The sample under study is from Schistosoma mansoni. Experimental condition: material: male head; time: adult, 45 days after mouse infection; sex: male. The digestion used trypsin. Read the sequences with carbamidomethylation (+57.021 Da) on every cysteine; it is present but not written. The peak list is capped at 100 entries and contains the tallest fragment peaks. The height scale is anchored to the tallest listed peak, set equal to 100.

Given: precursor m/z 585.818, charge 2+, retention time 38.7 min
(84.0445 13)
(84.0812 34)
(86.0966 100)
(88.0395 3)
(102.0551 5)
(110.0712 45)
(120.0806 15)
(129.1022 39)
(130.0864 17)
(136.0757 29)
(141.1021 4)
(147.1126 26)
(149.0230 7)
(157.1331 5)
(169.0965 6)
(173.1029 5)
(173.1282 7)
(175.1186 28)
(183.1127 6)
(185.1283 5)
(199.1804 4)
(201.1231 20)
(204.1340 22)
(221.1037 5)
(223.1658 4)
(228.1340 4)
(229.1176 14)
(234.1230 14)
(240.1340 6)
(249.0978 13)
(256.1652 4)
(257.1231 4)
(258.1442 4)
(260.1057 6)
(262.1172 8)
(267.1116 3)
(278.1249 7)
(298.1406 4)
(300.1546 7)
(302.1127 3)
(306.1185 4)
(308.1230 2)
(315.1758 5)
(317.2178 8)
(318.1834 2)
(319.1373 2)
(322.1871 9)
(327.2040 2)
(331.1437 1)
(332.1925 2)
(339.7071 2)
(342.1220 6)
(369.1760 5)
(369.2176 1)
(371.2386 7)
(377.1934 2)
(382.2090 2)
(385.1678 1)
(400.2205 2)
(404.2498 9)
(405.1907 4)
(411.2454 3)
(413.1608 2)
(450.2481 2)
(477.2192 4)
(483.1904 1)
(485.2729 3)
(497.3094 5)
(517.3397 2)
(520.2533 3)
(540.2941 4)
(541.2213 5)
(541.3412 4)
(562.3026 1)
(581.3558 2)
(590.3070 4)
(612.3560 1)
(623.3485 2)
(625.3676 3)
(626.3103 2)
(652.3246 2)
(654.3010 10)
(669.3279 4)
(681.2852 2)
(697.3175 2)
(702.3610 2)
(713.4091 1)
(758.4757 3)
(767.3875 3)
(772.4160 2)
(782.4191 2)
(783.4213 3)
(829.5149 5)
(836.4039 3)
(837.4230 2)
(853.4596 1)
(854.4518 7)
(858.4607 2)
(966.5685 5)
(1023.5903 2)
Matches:
1. M[Oxidation]GHAGAIISLGK | almost certain, 99%
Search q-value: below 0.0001
Protein match: Succinate--CoA ligase [ADP/GDP-forming] subunit alpha, mitochondrial (G4VI16)
Protein positions: 298-309
Organism: Schistosoma mansoni
Residues whose order the peaks leave open: G5-A6
Assignments: 147.11: y1, 204.13: y2, 317.22: y3, 404.25: y4, 517.34: y5, 758.48: y8, 829.51: y9, 966.57: y10, 1023.59: y11, 342.12: b3, 413.16: b4, 541.22: b6, 654.30: b7, 767.39: b8, 129.10: y1-H2O, 130.09: y1-NH3, 278.12: b3-CH4SO, 477.22: b6-CH4SO, 590.31: b7-CH4SO, 836.40: b9-H2O, 385.17: a4, 626.31: a7, 240.13: internal SLG-H2O, 258.14: internal SLG, 84.08: K-NH3 immonium, 86.10: L/I immonium, 110.07: H immonium